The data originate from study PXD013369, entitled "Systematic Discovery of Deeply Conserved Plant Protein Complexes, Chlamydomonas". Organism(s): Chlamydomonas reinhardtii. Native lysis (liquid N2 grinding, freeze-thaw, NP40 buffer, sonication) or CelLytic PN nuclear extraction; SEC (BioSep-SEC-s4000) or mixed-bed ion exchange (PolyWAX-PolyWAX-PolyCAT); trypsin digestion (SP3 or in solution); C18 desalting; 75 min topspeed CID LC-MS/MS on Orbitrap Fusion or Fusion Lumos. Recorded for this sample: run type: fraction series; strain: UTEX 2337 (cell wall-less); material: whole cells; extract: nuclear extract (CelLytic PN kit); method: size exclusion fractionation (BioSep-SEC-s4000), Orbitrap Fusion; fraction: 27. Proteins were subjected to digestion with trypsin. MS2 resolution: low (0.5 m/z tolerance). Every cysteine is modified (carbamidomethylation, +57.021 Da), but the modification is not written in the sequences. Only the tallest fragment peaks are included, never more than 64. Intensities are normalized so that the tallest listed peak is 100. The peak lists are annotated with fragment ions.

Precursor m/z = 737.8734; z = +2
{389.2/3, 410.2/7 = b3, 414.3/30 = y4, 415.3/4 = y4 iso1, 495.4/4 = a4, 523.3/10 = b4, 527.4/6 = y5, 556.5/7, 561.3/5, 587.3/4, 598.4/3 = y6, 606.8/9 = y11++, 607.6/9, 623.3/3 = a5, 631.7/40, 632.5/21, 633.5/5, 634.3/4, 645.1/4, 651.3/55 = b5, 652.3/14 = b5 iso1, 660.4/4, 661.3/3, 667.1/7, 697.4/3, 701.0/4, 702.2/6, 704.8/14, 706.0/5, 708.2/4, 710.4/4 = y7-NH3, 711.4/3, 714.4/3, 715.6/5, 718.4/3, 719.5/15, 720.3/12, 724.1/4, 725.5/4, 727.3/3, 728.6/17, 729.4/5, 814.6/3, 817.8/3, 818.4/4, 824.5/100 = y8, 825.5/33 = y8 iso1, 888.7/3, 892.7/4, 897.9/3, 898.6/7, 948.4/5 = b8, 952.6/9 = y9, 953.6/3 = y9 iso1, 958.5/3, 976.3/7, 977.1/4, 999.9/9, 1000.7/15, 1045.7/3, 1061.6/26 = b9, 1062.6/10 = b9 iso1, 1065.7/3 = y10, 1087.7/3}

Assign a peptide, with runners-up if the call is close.
FDM[+15.9949]LQPEAIPAAR
Est. probability: 99%